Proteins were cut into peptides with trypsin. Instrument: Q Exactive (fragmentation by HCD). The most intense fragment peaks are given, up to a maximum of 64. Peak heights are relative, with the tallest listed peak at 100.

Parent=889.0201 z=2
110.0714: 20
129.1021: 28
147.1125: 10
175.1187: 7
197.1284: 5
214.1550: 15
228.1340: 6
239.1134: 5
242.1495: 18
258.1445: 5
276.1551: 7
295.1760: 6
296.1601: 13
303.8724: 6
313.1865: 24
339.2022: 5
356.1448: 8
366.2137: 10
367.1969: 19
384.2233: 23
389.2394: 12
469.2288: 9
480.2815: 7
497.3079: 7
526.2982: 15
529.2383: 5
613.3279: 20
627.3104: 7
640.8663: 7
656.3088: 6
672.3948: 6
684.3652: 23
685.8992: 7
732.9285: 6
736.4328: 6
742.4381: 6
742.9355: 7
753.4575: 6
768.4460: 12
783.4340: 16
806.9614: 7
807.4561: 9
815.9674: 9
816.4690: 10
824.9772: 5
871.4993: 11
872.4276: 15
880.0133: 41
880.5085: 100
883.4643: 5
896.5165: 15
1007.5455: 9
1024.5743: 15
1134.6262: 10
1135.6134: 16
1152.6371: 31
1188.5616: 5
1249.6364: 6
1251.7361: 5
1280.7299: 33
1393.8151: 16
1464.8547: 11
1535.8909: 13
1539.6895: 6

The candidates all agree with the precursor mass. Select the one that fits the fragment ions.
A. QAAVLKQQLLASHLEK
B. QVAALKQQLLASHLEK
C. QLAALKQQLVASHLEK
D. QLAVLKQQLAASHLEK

Answer: C (QLAALKQQLVASHLEK). Number of matched b and y ions: 9 for A, 10 for B, 24 for C and 15 for D.

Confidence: 0.99
Peak labels: 110.07 Imm-H, 129.10 y1-H2O, 147.11 y1, 214.16 a2, 242.15 b2, 258.14 y2-H2O, 276.16 y2, 295.18 b3-H2O, 296.16 b3-NH3, 313.19 b3, 366.21 b4-H2O, 367.20 b4-NH3, 384.22 b4, 389.24 y3, 480.28 b5-NH3, 497.31 b5, 526.30 y4, 613.33 y5, 640.87 y11++, 684.37 y6, 685.90 b13-H2O++, 732.93 y13++, 736.43 b7-NH3, 742.44 b14-H2O++, 742.94 b14-NH3++, 753.46 b7, 768.45 y14++, 783.43 y7, 806.96 b15-H2O++, 807.46 b15-NH3++, 815.97 b15++, 816.47 y15-NH3++, 880.01 precursor-H2O++, 880.51 precursor-NH3++, 896.52 y8, 1007.55 y9-NH3, 1024.57 y9, 1134.63 y10-H2O, 1135.61 y10-NH3, 1152.64 y10, 1251.74 b12, 1280.73 y11, 1393.82 y12, 1464.85 y13, 1535.89 y14